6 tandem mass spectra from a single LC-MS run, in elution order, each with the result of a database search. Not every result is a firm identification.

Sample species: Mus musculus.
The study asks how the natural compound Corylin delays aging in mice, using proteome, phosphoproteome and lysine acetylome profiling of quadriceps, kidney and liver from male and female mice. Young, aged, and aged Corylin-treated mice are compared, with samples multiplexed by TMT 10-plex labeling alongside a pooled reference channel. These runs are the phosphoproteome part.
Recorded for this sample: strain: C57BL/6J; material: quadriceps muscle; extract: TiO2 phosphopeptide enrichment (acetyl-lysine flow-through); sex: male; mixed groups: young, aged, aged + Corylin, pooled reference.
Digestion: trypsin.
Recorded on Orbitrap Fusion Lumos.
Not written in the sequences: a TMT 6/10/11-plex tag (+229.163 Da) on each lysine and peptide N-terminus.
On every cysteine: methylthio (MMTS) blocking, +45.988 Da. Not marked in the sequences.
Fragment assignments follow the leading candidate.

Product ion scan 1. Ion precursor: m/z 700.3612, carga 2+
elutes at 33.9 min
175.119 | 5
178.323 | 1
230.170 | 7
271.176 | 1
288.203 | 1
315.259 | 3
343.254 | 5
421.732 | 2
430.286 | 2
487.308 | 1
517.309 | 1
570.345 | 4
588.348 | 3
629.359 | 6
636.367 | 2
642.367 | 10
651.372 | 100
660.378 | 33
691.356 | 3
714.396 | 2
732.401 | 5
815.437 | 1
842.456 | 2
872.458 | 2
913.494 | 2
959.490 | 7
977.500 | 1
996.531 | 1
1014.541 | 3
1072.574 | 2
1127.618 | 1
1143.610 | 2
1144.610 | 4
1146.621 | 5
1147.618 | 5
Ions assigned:
175.119  y1 +R
288.203  y2 +I
517.309  y5 +GAT
588.348  y6 +A
732.401  y8 +GS
343.254  b1 +L
430.286  b2 +S
487.308  b3 +G
271.176  y2-NH3
815.437  y9-H3PO4
872.458  y10-H3PO4
959.490  y11-H3PO4
570.345  b4-H3PO4
714.396  b6-H3PO4
842.456  b8-H3PO4
913.494  b9-H3PO4
1014.541  b10-H3PO4
1127.618  b11-H3PO4
315.259  a1
651.372  parent-H3PO4(2+)
691.356  parent-H2O(2+)
230.170  intact tag
Top candidate: LSGT[Phospho]GSAGATIR
How sure: secure, 99%
Bonds covered: 8 of 11 | Observed mass: 1398.708 Da

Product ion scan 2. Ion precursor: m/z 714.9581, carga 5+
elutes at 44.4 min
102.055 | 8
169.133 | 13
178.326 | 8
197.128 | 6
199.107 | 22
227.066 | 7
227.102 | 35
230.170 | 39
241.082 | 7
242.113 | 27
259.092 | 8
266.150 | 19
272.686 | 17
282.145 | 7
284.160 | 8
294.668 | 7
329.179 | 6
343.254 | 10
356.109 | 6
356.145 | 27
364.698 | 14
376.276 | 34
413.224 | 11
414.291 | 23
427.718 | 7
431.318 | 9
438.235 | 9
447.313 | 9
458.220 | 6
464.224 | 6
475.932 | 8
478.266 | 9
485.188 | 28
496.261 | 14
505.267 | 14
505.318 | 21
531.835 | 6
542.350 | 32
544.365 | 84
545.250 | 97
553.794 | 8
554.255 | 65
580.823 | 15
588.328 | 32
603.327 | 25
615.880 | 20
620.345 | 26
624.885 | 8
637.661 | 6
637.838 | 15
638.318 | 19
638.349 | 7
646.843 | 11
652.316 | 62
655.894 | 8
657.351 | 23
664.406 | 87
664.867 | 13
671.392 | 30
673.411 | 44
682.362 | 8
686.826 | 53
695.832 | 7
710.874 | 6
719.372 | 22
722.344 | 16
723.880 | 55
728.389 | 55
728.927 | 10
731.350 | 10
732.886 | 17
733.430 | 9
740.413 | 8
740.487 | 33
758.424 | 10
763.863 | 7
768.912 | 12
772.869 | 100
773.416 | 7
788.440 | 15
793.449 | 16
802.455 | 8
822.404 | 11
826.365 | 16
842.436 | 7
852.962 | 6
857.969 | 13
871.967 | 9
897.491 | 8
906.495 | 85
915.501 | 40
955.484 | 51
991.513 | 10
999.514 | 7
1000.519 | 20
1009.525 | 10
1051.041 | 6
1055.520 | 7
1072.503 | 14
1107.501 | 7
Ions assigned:
376.276  y1 +K
447.313  y2 +A
544.365  y3 +P
272.686  y3(2+)
740.487  y5 +PV
580.823  y8(2+) +PRS[Phospho]
664.867  y10(2+) +PA
475.932  y11(3+) +P
842.436  y13(2+) +EE
955.484  y15(2+) +PE
588.328  b3 +RSD
294.668  b3(2+)
826.365  b5 +S[Phospho]A
1107.501  b8 +PPS
554.255  b8(2+)
652.316  b10(2+) +PV
695.832  b11(2+) +S
731.350  b12(2+) +A
531.835  y8-H3PO4(2+)
615.880  y10-H3PO4(2+)
664.406  y11-H3PO4(2+)
728.927  y12-H3PO4(2+)
768.912  y12-H2O(2+)
793.449  y13-H3PO4(2+)
857.969  y14-H3PO4(2+)
906.495  y15-H3PO4(2+)
657.351  b4-H3PO4
329.179  b4-H3PO4(2+)
728.389  b5-H3PO4
364.698  b5-H3PO4(2+)
413.224  b6-H3PO4(2+)
1009.525  b8-H3PO4
505.267  b8-H3PO4(2+)
545.250  b8-H2O(2+)
553.794  b9-H3PO4(2+)
603.327  b10-H3PO4(2+)
646.843  b11-H3PO4(2+)
686.826  b11-H2O(2+)
682.362  b12-H3PO4(2+)
722.344  b12-H2O(2+)
732.886  b13-H3PO4(2+)
772.869  b13-H2O(2+)
822.404  b14-H2O(2+)
169.133  PV-CO internal
197.128  PV internal
199.107  PE-CO internal
227.102  PE internal
241.082  EE-H2O internal
259.092  EE internal
266.150  APP internal
282.145  PPS internal
284.160  SPV internal
356.145  PEE internal
478.266  PPSPV internal
485.188  PEEE internal
102.055  imm E
230.170  intact tag
Top candidate: RSDS[Phospho]APPSPVSATVPEEEPPAPRS[Phospho]PVPAK
How sure: secure, 98%
Bonds covered: 15 of 28 | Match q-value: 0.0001 | Observed mass: 3569.754 Da

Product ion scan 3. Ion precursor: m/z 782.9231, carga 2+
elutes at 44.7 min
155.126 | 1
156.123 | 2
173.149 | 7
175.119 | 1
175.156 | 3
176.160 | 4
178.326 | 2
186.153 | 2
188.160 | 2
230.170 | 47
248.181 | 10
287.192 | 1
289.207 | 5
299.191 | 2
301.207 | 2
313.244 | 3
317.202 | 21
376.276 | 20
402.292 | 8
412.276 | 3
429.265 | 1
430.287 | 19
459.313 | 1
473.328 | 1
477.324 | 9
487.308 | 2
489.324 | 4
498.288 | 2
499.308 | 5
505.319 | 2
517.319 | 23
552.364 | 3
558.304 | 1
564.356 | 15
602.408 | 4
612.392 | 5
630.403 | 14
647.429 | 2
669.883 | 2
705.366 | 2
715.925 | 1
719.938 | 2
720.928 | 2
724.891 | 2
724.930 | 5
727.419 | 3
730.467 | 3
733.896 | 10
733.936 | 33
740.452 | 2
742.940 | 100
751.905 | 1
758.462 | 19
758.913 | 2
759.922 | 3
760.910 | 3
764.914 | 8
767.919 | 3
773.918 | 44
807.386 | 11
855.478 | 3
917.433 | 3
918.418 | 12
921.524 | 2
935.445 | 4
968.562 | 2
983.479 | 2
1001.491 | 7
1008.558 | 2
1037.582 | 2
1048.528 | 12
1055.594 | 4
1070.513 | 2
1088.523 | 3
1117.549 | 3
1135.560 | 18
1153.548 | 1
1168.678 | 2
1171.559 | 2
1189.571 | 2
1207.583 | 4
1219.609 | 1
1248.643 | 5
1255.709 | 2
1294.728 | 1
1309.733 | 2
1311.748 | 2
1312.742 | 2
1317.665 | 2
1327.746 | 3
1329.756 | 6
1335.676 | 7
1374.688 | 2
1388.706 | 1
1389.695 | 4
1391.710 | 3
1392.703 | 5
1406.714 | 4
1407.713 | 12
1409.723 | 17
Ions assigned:
376.276  y1 +K
477.324  y2 +T
564.356  y3 +S
807.386  y4 +Y[Phospho]
935.445  y5 +Q
1048.528  y6 +L
1135.560  y7 +S
1248.643  y8 +L
317.202  b1 +S
430.287  b2 +L
517.319  b3 +S
630.403  b4 +L
758.462  b5 +Q
1001.491  b6 +Y[Phospho]
1088.523  b7 +S
1189.571  b8 +T
459.313  y2-H2O
917.433  y5-H2O
918.418  y5-NH3
1117.549  y7-H2O
412.276  b2-H2O
499.308  b3-H2O
612.392  b4-H2O
740.452  b5-H2O
983.479  b6-H2O
1070.513  b7-H2O
1171.559  b8-H2O
289.207  a1
402.292  a2
489.324  a3
602.408  a4
730.467  a5
733.936  parent-H3PO4(2+)
773.918  parent-H2O(2+)
230.170  intact tag
Top candidate: SLSLQY[Phospho]STK
How sure: secure, 99%
Bonds covered: 8 of 8 | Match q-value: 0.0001 | Observed mass: 1563.832 Da

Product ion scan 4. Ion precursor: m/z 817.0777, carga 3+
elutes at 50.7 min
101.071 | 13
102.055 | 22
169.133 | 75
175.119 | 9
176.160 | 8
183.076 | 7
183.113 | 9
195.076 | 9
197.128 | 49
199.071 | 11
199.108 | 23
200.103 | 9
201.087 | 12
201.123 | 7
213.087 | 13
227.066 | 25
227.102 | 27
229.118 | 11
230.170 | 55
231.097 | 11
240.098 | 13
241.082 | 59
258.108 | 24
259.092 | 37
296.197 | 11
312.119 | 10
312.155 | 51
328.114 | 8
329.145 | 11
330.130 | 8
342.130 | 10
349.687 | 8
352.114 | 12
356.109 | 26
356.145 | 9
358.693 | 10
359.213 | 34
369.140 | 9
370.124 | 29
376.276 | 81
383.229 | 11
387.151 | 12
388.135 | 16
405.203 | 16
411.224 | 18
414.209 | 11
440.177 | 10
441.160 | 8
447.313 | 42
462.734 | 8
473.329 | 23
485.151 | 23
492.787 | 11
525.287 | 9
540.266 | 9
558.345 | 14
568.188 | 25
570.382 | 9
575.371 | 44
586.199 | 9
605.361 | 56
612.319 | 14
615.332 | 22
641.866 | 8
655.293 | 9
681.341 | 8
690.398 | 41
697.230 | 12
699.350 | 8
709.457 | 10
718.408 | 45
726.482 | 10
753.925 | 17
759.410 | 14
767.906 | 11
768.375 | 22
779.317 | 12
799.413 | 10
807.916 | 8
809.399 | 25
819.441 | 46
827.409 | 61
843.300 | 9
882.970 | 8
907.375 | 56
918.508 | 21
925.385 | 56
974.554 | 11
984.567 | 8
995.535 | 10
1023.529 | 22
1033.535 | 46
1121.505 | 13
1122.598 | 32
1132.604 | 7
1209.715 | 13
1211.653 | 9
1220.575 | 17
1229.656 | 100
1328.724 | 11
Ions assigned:
376.276  y1 +K
447.313  y2 +A
575.371  y3 +Q
690.398  y4 +D
819.441  y5 +E
918.508  y6 +V
1033.535  y7 +D
1132.604  y8 +V
1229.656  y9 +P
615.332  y9(2+)
1328.724  y10 +V
359.213  b1 +E
925.385  b6
1121.505  b8 +PV
1220.575  b9 +V
558.345  y3-NH3
1211.653  y9-H2O
753.925  y12-H2O(2+)
525.287  b3-H3PO4
612.319  b4-H3PO4
699.350  b5-H3PO4
779.317  b5-H2O
827.409  b6-H3PO4
907.375  b6-H2O
1023.529  b8-H3PO4
1122.598  b9-H3PO4
296.197  PVV internal
312.155  PVD internal
411.224  VPVD internal
540.266  PVDVE internal
655.293  PVDVED internal
101.071  imm Q
102.055  imm E
230.170  intact tag
Top candidate: EPS[Phospho]SSQPVVPVDVEDQAK
How sure: favoured, 75%
Next best: EPSS[Phospho]SQPVVPVDVEDQAK (outside chance, 20%)
Observed mass: 2448.211 Da

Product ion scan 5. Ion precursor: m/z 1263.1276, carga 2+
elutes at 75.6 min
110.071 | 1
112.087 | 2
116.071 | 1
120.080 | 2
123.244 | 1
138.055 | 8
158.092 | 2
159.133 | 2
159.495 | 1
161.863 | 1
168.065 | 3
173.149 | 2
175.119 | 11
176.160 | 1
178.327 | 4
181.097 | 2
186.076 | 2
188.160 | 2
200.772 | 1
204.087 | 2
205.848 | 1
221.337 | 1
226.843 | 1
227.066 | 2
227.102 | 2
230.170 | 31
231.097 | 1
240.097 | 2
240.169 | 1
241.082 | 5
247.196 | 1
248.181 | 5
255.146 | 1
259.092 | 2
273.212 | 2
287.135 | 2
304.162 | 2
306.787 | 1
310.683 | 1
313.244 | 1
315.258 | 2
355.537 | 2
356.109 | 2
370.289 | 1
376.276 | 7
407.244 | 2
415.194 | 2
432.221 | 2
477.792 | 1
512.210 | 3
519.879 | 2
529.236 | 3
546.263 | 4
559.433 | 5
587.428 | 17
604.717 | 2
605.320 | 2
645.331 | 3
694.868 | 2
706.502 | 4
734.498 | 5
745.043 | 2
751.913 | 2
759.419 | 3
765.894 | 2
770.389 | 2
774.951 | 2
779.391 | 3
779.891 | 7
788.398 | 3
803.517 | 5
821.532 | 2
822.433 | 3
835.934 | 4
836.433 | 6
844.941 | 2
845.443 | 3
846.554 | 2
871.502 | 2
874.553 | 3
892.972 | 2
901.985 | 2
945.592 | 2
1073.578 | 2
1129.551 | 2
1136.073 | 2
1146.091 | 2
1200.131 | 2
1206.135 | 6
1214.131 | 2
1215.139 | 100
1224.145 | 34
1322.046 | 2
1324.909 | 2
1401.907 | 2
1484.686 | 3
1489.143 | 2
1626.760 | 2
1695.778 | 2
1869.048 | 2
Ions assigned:
175.119  y1 +R
304.162  y2 +E
432.221  y3 +Q
546.263  y4 +N
645.331  y5 +V
871.502  y7 +IL
587.428  b1 +K
734.498  b2 +F
158.092  y1-NH3
287.135  y2-NH3
415.194  y3-NH3
529.236  y4-NH3
803.517  b3-H3PO4
874.553  b4-H3PO4
945.592  b5-H3PO4
559.433  a1
706.502  a2
1214.131  parent-H3PO4(2+)
112.087  imm R-NH3
120.080  imm F
230.170  intact tag
Top candidate: KFS[Phospho]AACNFSNILVNQER
How sure: favoured, 70%
Next best: KFSAACNFS[Phospho]NILVNQER (outside chance, 30%)
Observed mass: 2524.241 Da

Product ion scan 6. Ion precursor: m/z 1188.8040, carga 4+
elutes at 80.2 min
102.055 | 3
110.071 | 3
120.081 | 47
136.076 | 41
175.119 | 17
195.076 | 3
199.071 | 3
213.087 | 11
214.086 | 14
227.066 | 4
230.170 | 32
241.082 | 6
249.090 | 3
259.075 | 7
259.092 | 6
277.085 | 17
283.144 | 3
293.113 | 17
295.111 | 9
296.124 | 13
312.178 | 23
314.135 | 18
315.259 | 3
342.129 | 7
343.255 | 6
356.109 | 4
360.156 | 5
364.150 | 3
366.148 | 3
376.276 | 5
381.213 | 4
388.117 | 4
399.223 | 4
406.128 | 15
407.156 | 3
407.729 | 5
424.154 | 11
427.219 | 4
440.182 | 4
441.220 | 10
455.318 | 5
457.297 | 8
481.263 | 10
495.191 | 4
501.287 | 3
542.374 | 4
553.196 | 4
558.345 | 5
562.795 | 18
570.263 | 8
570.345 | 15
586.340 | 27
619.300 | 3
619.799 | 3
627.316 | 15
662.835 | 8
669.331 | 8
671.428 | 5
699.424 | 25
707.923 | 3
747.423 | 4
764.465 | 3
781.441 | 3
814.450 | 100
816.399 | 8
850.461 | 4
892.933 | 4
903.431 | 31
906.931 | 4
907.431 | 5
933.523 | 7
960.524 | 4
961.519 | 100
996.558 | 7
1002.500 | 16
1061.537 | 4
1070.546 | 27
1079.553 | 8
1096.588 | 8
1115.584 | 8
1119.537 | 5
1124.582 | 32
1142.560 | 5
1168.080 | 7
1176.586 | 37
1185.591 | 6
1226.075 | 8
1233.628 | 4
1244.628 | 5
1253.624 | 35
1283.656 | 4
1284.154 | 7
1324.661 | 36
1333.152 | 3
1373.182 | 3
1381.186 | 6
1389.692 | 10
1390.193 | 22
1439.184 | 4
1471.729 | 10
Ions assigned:
175.119  y1 +R
312.178  y2 +H
441.220  y3 +E
570.263  y4 +E
669.331  y5 +V
816.399  y6 +F
903.431  y7 +S
1002.500  y8 +V
1115.584  y9 +I
1244.628  y10 +E
1119.537  y16(2+)
343.255  b1 +L
457.297  b2 +N
586.340  b3 +E
699.424  b4 +I
814.450  b5 +D
961.519  b6 +F
1124.582  b7 +Y
1253.624  b8 +E
1324.661  b9 +A
1471.729  b10 +F
1070.546  y16-H3PO4(2+)
1176.586  y18-H3PO4(2+)
1283.656  y20-H3PO4(2+)
315.259  a1
558.345  a3
671.428  a4
933.523  a6
1096.588  a7
213.087  PD internal
241.082  EE-H2O internal
259.092  EE internal
293.113  YE internal
364.150  YEA internal
427.219  TIPD internal
440.182  FYE internal
455.318  KP internal
570.345  PDK internal
781.441  PDKPN internal
102.055  imm E
110.071  imm H
120.081  imm F
136.076  imm Y
230.170  intact tag
1284.154  y20-H3PO4(2+)+i
Top candidate: LNEIDFYEAFMEEPMTIPDKPNS[Phospho]EEEIVSFVEEHR
How sure: probable, 90%
Bonds covered: 21 of 34 | Observed mass: 4751.187 Da